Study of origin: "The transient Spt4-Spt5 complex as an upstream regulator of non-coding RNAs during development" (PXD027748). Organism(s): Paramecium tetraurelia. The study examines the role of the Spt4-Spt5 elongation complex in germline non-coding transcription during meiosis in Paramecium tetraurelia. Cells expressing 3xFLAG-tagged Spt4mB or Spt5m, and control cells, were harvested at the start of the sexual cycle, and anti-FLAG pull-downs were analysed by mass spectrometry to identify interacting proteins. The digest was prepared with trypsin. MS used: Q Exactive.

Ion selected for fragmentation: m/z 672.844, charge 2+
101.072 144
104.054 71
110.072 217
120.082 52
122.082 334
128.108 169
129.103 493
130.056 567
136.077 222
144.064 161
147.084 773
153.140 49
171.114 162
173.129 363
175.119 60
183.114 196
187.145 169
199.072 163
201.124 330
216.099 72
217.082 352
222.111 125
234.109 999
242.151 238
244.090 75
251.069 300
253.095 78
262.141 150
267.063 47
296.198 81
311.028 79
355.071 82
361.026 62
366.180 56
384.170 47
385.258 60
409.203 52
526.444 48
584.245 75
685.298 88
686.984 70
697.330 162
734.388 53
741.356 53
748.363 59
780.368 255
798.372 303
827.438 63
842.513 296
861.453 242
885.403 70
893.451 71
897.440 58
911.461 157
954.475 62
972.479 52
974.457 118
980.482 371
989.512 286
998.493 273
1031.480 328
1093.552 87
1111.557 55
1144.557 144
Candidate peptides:
* VTLGPEHYTISQ | 0.99
Formula: C60H93N15O20
Theoretical neutral mass: 1343.6721 Da
Bond coverage: 8 of 11
Species: Paramecium tetraurelia
Order taken from the database: V1-T2, P5-E6, S11-Q12
Ions assigned: 101.07 imm(Q), 110.07 imm(H), 136.08 imm(Y), 173.13 a2+, 183.11 b2-H2O+, 201.12 b2+, 216.10 y2-H2O+, 217.08 y2-NH3+, 234.11 y2+, 296.20 b3-H2O+, 734.39 b7+, 741.36 internal-PEHYTI, 748.36 y6+, 897.44 b8+, 974.46 y8+, 980.48 b9-H2O+, 998.49 b9+, 1031.48 y9+, 1093.55 b10-H2O+, 1111.56 b10+, 1144.56 y10+